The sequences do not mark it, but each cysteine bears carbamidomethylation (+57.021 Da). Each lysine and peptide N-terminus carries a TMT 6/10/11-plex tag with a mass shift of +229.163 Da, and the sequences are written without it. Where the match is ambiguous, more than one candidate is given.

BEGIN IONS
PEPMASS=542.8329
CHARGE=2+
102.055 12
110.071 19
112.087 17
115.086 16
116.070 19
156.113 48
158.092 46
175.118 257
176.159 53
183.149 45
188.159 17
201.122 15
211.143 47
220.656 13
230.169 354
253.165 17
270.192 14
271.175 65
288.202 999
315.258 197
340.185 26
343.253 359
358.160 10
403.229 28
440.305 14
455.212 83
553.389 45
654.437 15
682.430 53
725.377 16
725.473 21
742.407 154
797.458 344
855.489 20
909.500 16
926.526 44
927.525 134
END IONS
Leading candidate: LPLEDIR (0.99)
Molecular formula: C46[13C]4H86N11[15N]O14
Error: +2.0 ppm
Bonds covered: 6 of 6
Species: Nematostella vectensis
Interpreted peaks: y1 at 175.118, y2 at 288.202, y3 at 403.229, y6 at 742.407, b1 at 343.253, b2 at 440.305, b3 at 553.389, b4 at 682.430, b5 at 797.458, y1-NH3 at 158.092, y2-H2O at 270.192, y2-NH3 at 271.175, y6-NH3 at 725.377, a1 at 315.258, a4 at 654.437, int(PL-CO) at 183.149, int(PL) at 211.143, int(PLE) at 340.185, int(LED) at 358.160, int(PLED) at 455.212, E immonium at 102.055, R-NH3 immonium at 112.087, whole tag at 230.169

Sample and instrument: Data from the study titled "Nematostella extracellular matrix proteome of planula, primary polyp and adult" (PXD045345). Species of origin: Nematostella vectensis. Conditions of this sample: material: decellularized mesoglea (extracellular matrix). Proteins were cut into peptides with trypsin. Acquired on Q Exactive.